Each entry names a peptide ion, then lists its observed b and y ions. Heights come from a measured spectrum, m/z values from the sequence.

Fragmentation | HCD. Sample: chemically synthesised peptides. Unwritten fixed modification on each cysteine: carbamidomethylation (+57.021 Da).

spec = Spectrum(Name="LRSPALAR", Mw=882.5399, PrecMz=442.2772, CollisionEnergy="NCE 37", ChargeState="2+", peaks={175.119: (94, "y1"), 227.642: (2, "b4++"), 246.156: (8, "y2"), 263.161: (3, "b5++"), 264.169: (17, "y5++"), 270.192: (25, "b2"), 307.685: (3, "y6++"), 355.221: (1, "b7++"), 357.224: (11, "b3"), 359.240: (11, "y3"), 385.735: (11, "y7++"), 430.277: (15, "y4"), 525.314: (57, "b5"), 527.330: (68, "y5"), 614.362: (100, "y6"), 638.398: (50, "b6"), 709.436: (19, "b7")})

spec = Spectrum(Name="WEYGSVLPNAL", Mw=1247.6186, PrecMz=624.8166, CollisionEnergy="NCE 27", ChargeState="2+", peaks={132.102: (38, "y1"), 203.139: (16, "y2"), 316.129: (91, "b2"), 414.235: (100, "y4"), 527.319: (24, "y5"), 722.314: (17, "b6"), 835.398: (25, "b7")})

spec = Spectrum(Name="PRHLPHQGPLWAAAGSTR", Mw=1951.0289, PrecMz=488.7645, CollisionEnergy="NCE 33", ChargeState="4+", peaks={175.119: (35, "y1"), 201.124: (14, "b5+++"), 246.132: (3, "y5++"), 254.161: (4, "b2"), 363.199: (6, "y3"), 391.220: (5, "b3"), 420.220: (100, "y4"), 433.741: (22, "b7++"), 440.576: (4, "b11+++"), 462.252: (48, "b8++"), 491.257: (97, "y5"), 504.304: (38, "b4"), 510.778: (13, "b9++"), 562.294: (80, "y6"), 567.320: (95, "b10++"), 633.331: (35, "y7"), 660.360: (34, "b11++"), 676.347: (5, "y13++"), 695.878: (52, "b12++"), 731.397: (16, "b13++"), 738.416: (15, "b6"), 866.474: (9, "b7")})

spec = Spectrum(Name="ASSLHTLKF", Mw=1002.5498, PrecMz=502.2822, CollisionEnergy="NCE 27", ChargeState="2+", peaks={159.076: (48, "b2"), 166.086: (100, "y1"), 246.108: (10, "b3"), 294.181: (61, "y2"), 323.190: (13, "y5++"), 359.193: (3, "b4"), 379.732: (8, "y6++"), 407.265: (13, "y3"), 419.743: (53, "b8++"), 423.248: (72, "y7++"), 466.764: (98, "y8++"), 496.251: (38, "b5"), 508.313: (37, "y4"), 597.299: (39, "b6"), 645.372: (79, "y5"), 710.383: (95, "b7"), 758.456: (21, "y6"), 838.478: (34, "b8"), 845.488: (64, "y7"), 932.520: (18, "y8")})

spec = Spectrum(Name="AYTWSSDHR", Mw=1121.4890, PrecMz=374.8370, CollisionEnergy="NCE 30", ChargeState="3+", peaks={156.593: (2, "y2++"), 175.119: (38, "y1"), 235.108: (8, "b2"), 257.622: (2, "y4++"), 301.138: (8, "y5++"), 312.178: (85, "y2"), 394.178: (2, "y6++"), 427.205: (5, "y3"), 444.702: (4, "y7++"), 514.237: (19, "y4"), 601.269: (100, "y5"), 787.348: (14, "y6"), 888.396: (2, "y7")})

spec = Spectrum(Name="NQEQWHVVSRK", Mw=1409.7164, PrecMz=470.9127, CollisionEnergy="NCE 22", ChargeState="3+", peaks={147.113: (2, "y1"), 243.109: (22, "b2"), 294.695: (1, "y5++"), 363.224: (5, "y6++"), 372.151: (2, "b3"), 390.246: (3, "y3"), 412.178: (3, "b6++"), 456.264: (13, "y7++"), 489.314: (7, "y4"), 500.210: (1, "b4"), 520.293: (21, "y8++"), 584.815: (100, "y9++"), 588.383: (5, "y5"), 632.813: (1, "b10++"), 648.844: (9, "y10++"), 725.442: (1, "y6")})

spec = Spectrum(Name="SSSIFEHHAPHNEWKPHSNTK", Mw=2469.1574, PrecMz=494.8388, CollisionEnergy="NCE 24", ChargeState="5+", peaks={147.113: (10, "y1"), 175.071: (75, "b2"), 342.177: (19, "y6++"), 449.235: (9, "y4"), 459.893: (3, "y11+++"), 492.244: (21, "y12+++"), 499.264: (12, "y8++"), 515.923: (15, "y13+++"), 561.610: (22, "y14+++"), 563.786: (11, "y9++"), 586.294: (9, "y5"), 607.296: (42, "y15+++"), 620.807: (20, "y10++"), 650.310: (21, "y16+++"), 651.298: (6, "b6"), 683.347: (17, "y6"), 689.337: (5, "y11++"), 699.333: (100, "y17+++"), 737.028: (13, "y18+++"), 737.863: (11, "y12++"), 773.381: (6, "y13++")})

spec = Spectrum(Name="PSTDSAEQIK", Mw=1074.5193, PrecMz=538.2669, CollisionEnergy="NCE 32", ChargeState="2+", peaks={147.113: (43, "y1"), 185.092: (69, "b2"), 260.197: (13, "y2"), 286.140: (9, "b3"), 388.255: (13, "y3"), 401.167: (24, "b4"), 446.225: (5, "y8++"), 488.199: (3, "b5"), 517.298: (13, "y4"), 559.236: (5, "b6"), 675.367: (34, "y6"), 688.278: (8, "b7"), 790.394: (36, "y7"), 816.337: (16, "b8"), 891.442: (76, "y8"), 929.421: (7, "b9"), 978.474: (100, "y9")})

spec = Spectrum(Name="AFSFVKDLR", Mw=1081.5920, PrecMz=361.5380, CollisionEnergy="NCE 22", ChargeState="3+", peaks={175.119: (1, "y1"), 219.113: (8, "b2"), 266.166: (1, "y4++"), 288.203: (42, "y2"), 306.145: (1, "b3"), 315.700: (6, "y5++"), 389.235: (10, "y6++"), 403.230: (7, "y3"), 432.751: (100, "y7++"), 506.285: (55, "y8++"), 531.325: (13, "y4"), 630.393: (13, "y5"), 777.462: (2, "y6"), 864.494: (1, "y7")})

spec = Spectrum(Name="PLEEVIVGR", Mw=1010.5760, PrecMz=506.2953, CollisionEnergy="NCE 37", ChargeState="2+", peaks={175.119: (10, "y1"), 211.144: (32, "b2"), 232.140: (8, "y2"), 331.209: (13, "y3"), 340.187: (12, "b3"), 444.293: (24, "y4"), 469.229: (11, "b4"), 543.361: (31, "y5"), 568.298: (3, "b5"), 672.404: (42, "y6"), 681.382: (1, "b6"), 801.446: (100, "y7"), 914.531: (54, "y8")})

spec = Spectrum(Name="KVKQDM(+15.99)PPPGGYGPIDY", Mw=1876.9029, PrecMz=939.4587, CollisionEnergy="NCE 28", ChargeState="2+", peaks={182.081: (4, "y1"), 228.171: (8, "b2"), 297.108: (8, "y2"), 356.266: (7, "b3"), 410.192: (2, "y3"), 484.324: (5, "b4"), 507.245: (36, "y4"), 564.266: (32, "y5"), 599.351: (24, "b5"), 657.829: (7, "b12++"), 686.340: (20, "b13++"), 727.330: (9, "y6"), 734.866: (20, "b14++"), 746.387: (56, "b6"), 784.351: (5, "y7"), 791.408: (61, "b15++"), 843.439: (14, "b7"), 848.922: (100, "b16++"), 875.411: (2, "y16++"), 938.425: (24, "y9"), 940.492: (10, "b8"), 1035.478: (34, "y10"), 1037.545: (3, "b9"), 1094.566: (8, "b10"), 1132.531: (59, "y11"), 1151.588: (10, "b11"), 1279.566: (4, "y12"), 1314.651: (21, "b12"), 1371.673: (13, "b13")})

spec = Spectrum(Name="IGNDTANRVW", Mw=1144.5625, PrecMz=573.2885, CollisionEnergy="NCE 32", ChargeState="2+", peaks={171.113: (18, "b2"), 205.097: (18, "y1"), 285.156: (7, "b3"), 304.166: (5, "y2"), 373.701: (1, "y6++"), 400.183: (9, "b4"), 421.709: (4, "b8++"), 460.267: (9, "y3"), 574.310: (31, "y4"), 645.347: (55, "y5"), 746.394: (66, "y6"), 842.411: (10, "b8"), 861.421: (39, "y7"), 941.480: (7, "b9"), 975.464: (28, "y8"), 1032.486: (100, "y9")})

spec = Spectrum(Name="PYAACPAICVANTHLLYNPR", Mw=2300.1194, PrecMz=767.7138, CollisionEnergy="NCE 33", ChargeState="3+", peaks={175.119: (9, "y1"), 193.611: (1, "y3++"), 261.123: (84, "b2"), 272.172: (26, "y2"), 332.160: (100, "b3"), 386.215: (23, "y3"), 403.198: (37, "b4"), 456.756: (8, "y7++"), 507.280: (3, "y8++"), 549.278: (27, "y4"), 563.228: (23, "b5"), 564.301: (5, "y9++"), 599.820: (6, "y10++"), 649.354: (5, "y11++"), 660.281: (2, "b6"), 662.362: (41, "y5"), 729.370: (22, "y12++"), 731.318: (6, "b7"), 775.446: (30, "y6"), 785.912: (14, "y13++"), 821.430: (7, "y14++"), 844.402: (7, "b8"), 869.956: (61, "y15++"), 912.505: (26, "y7"), 949.972: (11, "y16++"), 985.490: (5, "y17++"), 1004.433: (4, "b9"), 1013.553: (18, "y8"), 1021.009: (6, "y18++"), 1102.541: (2, "y19++"), 1103.501: (3, "b10"), 1127.596: (22, "y9"), 1198.633: (35, "y10"), 1297.701: (19, "y11"), 1457.732: (31, "y12"), 1570.816: (7, "y13"), 1641.853: (3, "y14"), 1738.906: (6, "y15")})

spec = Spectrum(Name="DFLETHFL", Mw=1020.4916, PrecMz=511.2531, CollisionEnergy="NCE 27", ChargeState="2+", peaks={132.102: (3, "y1"), 263.103: (77, "b2"), 279.170: (4, "y2"), 323.663: (1, "y5++"), 372.172: (1, "b6++"), 376.187: (11, "b3"), 380.205: (16, "y6++"), 416.229: (14, "y3"), 453.740: (5, "y7++"), 505.229: (2, "b4"), 517.277: (27, "y4"), 606.277: (1, "b5"), 646.320: (61, "y5"), 743.336: (2, "b6"), 759.404: (100, "y6"), 890.404: (2, "b7"), 906.472: (1, "y7")})